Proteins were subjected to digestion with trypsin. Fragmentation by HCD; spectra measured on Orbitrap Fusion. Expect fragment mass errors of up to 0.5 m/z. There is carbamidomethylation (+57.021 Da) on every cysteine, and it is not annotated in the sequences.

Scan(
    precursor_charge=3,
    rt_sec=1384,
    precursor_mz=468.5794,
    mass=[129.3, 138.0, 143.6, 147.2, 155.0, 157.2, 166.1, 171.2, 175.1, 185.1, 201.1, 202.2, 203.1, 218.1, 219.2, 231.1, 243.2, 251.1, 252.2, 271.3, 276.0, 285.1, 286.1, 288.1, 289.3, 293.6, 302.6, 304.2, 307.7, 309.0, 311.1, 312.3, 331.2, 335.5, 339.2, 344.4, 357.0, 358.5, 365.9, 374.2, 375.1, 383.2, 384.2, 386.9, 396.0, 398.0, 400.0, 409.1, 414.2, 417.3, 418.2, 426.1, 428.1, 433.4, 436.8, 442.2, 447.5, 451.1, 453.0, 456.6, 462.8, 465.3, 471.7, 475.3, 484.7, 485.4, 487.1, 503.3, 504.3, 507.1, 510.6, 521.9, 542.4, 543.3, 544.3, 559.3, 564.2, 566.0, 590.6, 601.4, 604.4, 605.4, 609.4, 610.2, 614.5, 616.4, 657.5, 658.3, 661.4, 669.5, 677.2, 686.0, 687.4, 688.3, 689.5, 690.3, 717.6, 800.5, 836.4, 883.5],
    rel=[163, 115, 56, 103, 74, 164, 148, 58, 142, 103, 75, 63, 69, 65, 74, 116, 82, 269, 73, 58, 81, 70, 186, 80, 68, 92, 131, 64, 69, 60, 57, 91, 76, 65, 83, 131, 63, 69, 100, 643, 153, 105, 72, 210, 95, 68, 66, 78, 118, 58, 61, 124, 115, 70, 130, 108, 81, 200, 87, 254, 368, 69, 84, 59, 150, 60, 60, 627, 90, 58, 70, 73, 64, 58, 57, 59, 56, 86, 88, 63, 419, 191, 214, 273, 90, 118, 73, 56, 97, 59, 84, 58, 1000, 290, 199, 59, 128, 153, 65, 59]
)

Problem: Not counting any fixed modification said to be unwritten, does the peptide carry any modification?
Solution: Modifications to report: none.

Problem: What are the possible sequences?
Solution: AGRLSSDLTEAQR
Certainty: very high, 99%

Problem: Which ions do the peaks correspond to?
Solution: {"b2+": 129.3, "y1-H2O+": 157.2, "y1+": 175.1, "b5++": 243.2, "b7++": 344.4, "y3+": 374.2, "y3+ isotope": 375.1, "p-H2O+++": 462.8, "b5+": 485.4, "y4+": 503.3, "y4+ isotope": 504.3, "y5+": 604.4, "y5+ isotope": 605.4, "b7+": 687.4, "b7+ isotope": 688.3, "y6+": 717.6, "b8+": 800.5, "b9-H2O+": 883.5}

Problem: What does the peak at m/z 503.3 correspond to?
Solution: Peak at m/z 503.3, assigned y4+: the last 4 residues (EAQR), charge 1+.

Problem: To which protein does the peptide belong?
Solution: ATP synthase subunit b 2 (atpF2, A9VYW8), residues 82 to 94.